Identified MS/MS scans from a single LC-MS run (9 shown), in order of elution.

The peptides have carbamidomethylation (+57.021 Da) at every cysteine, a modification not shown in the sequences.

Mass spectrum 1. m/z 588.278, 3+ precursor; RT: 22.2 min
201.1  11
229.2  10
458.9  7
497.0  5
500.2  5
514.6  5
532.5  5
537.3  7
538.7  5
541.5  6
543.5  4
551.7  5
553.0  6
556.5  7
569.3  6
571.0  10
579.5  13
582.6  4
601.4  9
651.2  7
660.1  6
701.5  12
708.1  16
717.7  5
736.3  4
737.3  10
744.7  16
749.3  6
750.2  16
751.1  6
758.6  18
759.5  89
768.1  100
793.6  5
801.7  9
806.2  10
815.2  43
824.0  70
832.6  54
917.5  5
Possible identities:
1. VETDRVETDRVNTND (confident, 99%)
PTMs: none
Bond coverage: 8 of 14
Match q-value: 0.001
Marked peaks: a2 (201.1) | b2 (229.2) | y8-H2O++ (458.9) | y9++ (532.5) | b10++ or b5 (601.4) | y11++ (660.1) | b12++ (708.1) | y12++ (717.7) | b13-H2O++ (749.3) | b13++ (758.6) | y13++ (768.1) | b14++ (815.2) | y14++ (832.6)

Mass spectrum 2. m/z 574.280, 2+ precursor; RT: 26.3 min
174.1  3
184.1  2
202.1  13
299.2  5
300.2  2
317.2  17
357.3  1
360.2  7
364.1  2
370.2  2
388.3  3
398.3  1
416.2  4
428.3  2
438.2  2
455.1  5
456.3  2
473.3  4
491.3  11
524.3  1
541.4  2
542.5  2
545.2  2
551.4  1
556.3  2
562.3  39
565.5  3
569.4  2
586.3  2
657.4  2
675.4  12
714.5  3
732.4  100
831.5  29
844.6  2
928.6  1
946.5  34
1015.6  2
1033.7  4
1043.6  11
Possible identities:
1. NSDVGIAMGQR (confident, 99%)
PTMs: none
Bond coverage: 8 of 10
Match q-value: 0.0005
Marked peaks: a2 (174.1) | b2-H2O (184.1) | b2 (202.1) | b3-H2O (299.2) | b3 (317.2) | y3 (360.2) | a4 (388.3) | b4-H2O (398.3) | b4 (416.2) | b5-H2O (455.1) | y4 (491.3) | y5 (562.3) | prec-H2O++ (565.5) | b6 (586.3) | y6 (675.4) | y7-H2O (714.5) | y7 (732.4) | y8 (831.5) | y9-H2O (928.6) | y9 (946.5) | y10-H2O (1015.6) | y10 (1033.7)

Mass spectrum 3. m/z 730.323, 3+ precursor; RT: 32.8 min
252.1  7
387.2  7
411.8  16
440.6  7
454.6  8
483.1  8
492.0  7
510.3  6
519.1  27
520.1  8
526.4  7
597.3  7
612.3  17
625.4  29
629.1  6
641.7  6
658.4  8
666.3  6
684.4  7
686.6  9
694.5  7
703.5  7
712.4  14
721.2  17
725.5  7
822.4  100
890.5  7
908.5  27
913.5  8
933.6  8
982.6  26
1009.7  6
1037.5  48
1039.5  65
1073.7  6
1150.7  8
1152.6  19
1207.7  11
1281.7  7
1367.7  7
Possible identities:
1. VHSGDEPWELGCPICNYR (confident, 99%)
PTMs: only the fixed ones
Bond coverage: 9 of 17
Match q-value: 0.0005
Marked peaks: y6++ (411.8) | y7++ (492.0) | b9-H2O++ (510.3) | b9++ (519.1) | y4 (612.3) | b6 (625.4) | b12++ (684.4) | y5 (725.5) | y6 (822.4) | b8-H2O (890.5) | b8 (908.5) | y15++ (933.6) | y7 (982.6) | b9 (1037.5) | y8 (1039.5) | b10 (1150.7) | y9 (1152.6) | b11 (1207.7) | y10 (1281.7) | b12 (1367.7)

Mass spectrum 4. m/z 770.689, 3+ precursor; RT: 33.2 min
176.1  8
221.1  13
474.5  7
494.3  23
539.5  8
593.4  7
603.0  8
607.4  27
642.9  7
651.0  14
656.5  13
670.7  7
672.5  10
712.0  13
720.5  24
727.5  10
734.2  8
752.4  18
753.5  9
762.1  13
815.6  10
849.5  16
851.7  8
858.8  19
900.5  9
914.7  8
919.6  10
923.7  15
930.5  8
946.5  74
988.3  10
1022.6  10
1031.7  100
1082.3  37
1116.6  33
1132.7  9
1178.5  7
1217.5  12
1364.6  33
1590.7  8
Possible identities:
1. FTSEETRPDDADPEILGFDR (confident, 99%)
PTMs: none
Bond coverage: 12 of 19
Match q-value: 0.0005
Marked peaks: a2 (221.1) | y4 (494.3) | y14+++ (539.5) | y5 (607.4) | y6 (720.5) | y7 (849.5) | y15++ (858.8) | y16-H2O++ (914.7) | y16++ (923.7) | b8-H2O (930.5) | y8 (946.5) | y17++ (988.3) | y18-H2O++ (1022.6) | y18++ (1031.7) | y19++ (1082.3) | y10 (1132.7) | b10 (1178.5) | b12 (1364.6) | b14 (1590.7)

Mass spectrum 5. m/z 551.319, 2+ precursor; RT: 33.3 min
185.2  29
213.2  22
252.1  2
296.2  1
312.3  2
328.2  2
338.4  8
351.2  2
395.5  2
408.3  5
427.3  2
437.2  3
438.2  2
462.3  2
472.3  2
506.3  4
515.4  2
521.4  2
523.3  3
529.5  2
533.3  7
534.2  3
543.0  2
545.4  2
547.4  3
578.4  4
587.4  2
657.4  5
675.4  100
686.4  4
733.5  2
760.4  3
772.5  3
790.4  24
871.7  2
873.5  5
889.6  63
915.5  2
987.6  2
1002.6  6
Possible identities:
1. VIVDPGLGFGK (confident, 99%)
PTMs: none
Bond coverage: 8 of 10
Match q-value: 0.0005
Marked peaks: a2 (185.2) | b2 (213.2) | b3 (312.3) | y7++ (338.4) | y3 (351.2) | y4 (408.3) | b4 (427.3) | b5-H2O (506.3) | y5 (521.4) | y6 (578.4) | y7-H2O (657.4) | y7 (675.4) | b8-H2O (733.5) | y8-H2O (772.5) | y8 (790.4) | y9 (889.6) | y10 (1002.6)

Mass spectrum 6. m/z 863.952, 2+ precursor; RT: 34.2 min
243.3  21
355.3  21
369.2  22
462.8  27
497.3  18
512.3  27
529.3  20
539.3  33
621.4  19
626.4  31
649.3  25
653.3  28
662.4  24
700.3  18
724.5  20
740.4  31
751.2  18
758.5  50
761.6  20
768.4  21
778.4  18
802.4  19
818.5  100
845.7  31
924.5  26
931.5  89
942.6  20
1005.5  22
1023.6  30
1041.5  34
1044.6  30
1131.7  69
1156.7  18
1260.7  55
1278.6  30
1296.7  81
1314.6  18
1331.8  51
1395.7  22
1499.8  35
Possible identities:
1. LNPAAESLLGVDAETAR (confident, 99%)
PTMs: none
Bond coverage: 8 of 16
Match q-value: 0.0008
Marked peaks: y5-H2O (529.3) | y6 (662.4) | b8-H2O (778.4) | y8 (818.5) | y9 (931.5) | y10 (1044.6) | y11 (1131.7) | y12 (1260.7) | y13-NH3 (1314.6) | y13 (1331.8) | y15 (1499.8)

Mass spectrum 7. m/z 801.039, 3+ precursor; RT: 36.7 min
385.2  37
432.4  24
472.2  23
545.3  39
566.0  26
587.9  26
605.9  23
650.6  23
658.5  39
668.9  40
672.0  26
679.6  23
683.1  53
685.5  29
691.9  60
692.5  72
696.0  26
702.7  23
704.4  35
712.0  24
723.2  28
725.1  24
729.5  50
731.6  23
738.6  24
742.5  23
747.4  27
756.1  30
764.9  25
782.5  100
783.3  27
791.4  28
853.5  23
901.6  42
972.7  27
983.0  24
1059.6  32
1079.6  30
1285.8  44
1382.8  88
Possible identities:
1. [+42.0106]-SDASSPSTDEPPESATAALIDAAR (fairly confident, 90%)
PTMs: acetylation on the N-terminus
Bond coverage: 9 of 23
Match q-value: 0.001
Marked peaks: b4-H2O (385.2) | y4 (432.4) | b5-H2O (472.2) | y5 (545.3) | y6 (658.5) | b13++ (672.0) | y14++ (691.9) | y7 (729.5) | a8 or y15-H2O++ (747.4) | y9 (901.6) | y10 (972.7) | y11 (1059.6) | y13 (1285.8) | y14 (1382.8)

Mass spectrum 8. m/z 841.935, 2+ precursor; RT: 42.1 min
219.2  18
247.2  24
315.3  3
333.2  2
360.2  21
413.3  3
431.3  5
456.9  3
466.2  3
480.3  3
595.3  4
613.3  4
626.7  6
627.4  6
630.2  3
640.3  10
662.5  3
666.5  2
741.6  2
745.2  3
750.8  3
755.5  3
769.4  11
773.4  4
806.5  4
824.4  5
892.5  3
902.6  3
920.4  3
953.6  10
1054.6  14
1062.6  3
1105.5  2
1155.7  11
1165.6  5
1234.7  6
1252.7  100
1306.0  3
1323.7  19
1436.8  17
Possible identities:
1. FVLAPTTIAECFWK (confident, 99%)
PTMs: only the fixed ones
Bond coverage: 10 of 13
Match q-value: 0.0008
Marked peaks: a2 (219.2) | b2 (247.2) | y2-H2O (315.3) | y2 (333.2) | b3 (360.2) | b4-H2O (413.3) | b4 (431.3) | y3 (480.3) | y4 (640.3) | y11++ (662.5) | y5 (769.4) | y7 (953.6) | y8 (1054.6) | y9 (1155.7) | y10-H2O (1234.7) | y10 (1252.7) | y11 (1323.7) | y12 (1436.8)

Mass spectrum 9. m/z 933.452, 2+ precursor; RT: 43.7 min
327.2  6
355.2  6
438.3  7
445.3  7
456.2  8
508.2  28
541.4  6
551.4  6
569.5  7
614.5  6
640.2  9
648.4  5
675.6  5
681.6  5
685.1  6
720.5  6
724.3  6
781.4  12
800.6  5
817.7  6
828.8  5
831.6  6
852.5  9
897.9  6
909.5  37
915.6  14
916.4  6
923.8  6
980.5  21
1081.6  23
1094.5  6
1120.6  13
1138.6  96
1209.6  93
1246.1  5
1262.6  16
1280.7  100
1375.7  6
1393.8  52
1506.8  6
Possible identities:
1. TSNGLLAAGTAGAGTDGEFR (confident, 99%)
PTMs: none
Bond coverage: 12 of 19
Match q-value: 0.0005
Marked peaks: a5 (445.3) | b5-NH3 (456.2) | y4 (508.2) | y11++ (541.4) | y6 (724.3) | y7 (781.4) | y8 (852.5) | y9 (909.5) | y10 (980.5) | y11 (1081.6) | y12-H2O (1120.6) | y12 (1138.6) | y13 (1209.6) | y14-H2O (1262.6) | y14 (1280.7) | y15-H2O (1375.7) | y15 (1393.8) | y16 (1506.8)

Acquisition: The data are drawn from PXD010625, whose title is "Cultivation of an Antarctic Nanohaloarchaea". Conditions of this sample: run type: fraction series; organism: Candidatus Nanohaloarchaeum antarcticus with Halorubrum lacusprofundi (enrichment co-culture); material: cells (whole cell protein extract); extract: SDS-PAGE gel slice, in-gel trypsin digest; fraction: gel slice 175-315 kDa. Digestion protease: trypsin. The experiment used Orbitrap Fusion Lumos as its mass spectrometer. Expect fragment mass errors of up to 0.5 m/z.